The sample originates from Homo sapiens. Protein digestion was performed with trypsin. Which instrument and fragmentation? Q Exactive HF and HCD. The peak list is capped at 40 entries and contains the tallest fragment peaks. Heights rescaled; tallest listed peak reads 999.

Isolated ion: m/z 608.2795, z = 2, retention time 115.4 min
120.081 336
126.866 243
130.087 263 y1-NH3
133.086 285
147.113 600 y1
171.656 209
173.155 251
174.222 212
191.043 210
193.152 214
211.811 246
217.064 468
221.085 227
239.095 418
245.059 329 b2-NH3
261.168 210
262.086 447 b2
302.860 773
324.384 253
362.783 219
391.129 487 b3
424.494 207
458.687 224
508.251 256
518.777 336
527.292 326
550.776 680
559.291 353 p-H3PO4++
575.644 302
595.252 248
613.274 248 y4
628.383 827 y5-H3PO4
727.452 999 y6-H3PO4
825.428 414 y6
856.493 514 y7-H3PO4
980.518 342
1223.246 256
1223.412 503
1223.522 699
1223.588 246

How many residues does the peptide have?
Peptide length = 9 residues.

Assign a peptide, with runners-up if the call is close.
1. M(+15.99)NEVIS(+79.97)LWK [firm]

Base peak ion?
The peak at m/z 727.452 is the ion y6-H3PO4, which here means the last 6 residues (VISLWK), charge 1+ after loss of phosphoric acid.

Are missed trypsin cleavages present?
Missed cleavages: none.